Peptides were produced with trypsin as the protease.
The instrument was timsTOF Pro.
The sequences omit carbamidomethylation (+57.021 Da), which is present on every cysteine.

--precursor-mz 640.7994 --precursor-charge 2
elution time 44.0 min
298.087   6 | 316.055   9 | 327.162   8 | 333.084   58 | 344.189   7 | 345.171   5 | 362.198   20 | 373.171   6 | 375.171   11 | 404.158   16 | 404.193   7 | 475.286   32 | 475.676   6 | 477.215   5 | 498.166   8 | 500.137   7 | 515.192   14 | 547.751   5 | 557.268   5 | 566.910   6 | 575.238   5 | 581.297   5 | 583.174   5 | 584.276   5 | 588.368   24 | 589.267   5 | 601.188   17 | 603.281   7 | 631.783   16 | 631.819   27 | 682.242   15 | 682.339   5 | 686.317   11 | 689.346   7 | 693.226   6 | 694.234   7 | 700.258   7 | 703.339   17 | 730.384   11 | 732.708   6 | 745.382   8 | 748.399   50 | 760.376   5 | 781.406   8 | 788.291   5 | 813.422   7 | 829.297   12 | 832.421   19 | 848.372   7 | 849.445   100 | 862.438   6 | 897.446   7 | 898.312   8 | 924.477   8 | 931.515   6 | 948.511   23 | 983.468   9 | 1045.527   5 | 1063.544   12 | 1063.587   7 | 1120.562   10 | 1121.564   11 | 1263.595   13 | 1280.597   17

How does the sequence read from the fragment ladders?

The precursor ion (m/z 640.7994, charge 2+) has a neutral mass of 1279.584 Da.

y series | from C-terminus | start H2O + H+ (19.018):
y? 362.198: +343.180 = an unresolved gap
y? 475.286: +113.088 = L/I
y? 588.368: +113.082 = L/I
y? 748.399: +160.031 = C(+57.02)
y? 849.445: +101.046 = T
y? 948.511: +99.066 = V
y? 1063.544: +115.033 = D
y? 1120.562: +57.018 = G
MH+ exceeds the last y ion by 160.03, corresponding to C(+57.02)

b-ion series, N-terminus onward, starting at 1.007 (a proton):
b? 333.084: +332.077 = an unresolved gap
b? 693.226: +360.142 = an unresolved gap

That gives CGDVTCLL[343.180]; these steps do not settle the rest. L is written for L/I.

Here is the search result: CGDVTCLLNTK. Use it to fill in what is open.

343.180 = NTK (calculated 343.186)
Calculated mass 1279.590 Da; observed 1279.584 Da.

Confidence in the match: 0.99
Fragment ions: {"849.445": "y7", "333.084": "b3", "748.399": "y6", "475.286": "y4", "588.368": "y5", "948.511": "y8", "362.198": "y3", "832.421": "y7-NH3", "1280.597": "precursor", "515.192": "b5-H2O", "1063.544": "y9", "375.171": "internal TCL", "1121.564": "y10 iso1", "730.384": "y6-H2O", "1120.562": "y10", "344.189": "y3-H2O", "693.226": "b6", "373.171": "internal GDVT", "1045.527": "y9-H2O", "345.171": "y3-NH3", "788.291": "b7-H2O"}